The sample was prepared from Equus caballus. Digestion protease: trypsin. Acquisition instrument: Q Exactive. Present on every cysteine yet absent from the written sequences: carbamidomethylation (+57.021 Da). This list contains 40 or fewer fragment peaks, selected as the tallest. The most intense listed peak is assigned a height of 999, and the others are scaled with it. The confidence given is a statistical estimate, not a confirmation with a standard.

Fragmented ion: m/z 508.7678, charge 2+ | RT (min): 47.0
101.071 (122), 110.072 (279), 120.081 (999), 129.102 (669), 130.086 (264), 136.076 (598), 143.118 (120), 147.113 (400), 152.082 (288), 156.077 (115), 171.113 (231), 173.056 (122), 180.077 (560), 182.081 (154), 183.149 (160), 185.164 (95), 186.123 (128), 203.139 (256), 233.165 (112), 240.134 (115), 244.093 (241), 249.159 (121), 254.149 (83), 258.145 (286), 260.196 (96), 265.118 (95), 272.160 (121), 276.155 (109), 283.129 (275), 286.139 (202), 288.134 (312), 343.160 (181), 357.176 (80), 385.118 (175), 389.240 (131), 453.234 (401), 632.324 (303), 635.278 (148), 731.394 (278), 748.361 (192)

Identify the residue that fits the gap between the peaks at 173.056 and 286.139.
Measured gap 113.083 versus residue mass 113.084: a match to leucine or isoleucine (L/I).

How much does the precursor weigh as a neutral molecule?
Neutral mass: 1015.521 Da; formula: (m/z − 1.00728) × 2.

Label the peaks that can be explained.
101.071 = immonium Q, 129.102 = y(1)-18, 130.086 = y(1)-17, 147.113 = y(1), 173.056 = b(2), 258.145 = a(3), 276.155 = y(2), 286.139 = b(3), 343.160 = int(VDQ), 357.176 = int(DQL), 389.240 = y(3), 632.324 = y(5), 731.394 = y(6)

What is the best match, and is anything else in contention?
DGLVDQLEK
Estimated probability: 0.99

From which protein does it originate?
Serpin family D member 1 (SERPIND1, F7BM31), residues 21 to 29.

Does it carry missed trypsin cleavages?
No, none.

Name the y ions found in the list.
y1, y2, y3, y5 and y6.

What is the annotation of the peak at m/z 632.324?
The peak at m/z 632.324 is y(5): the last 5 residues (DQLEK), charge 1+.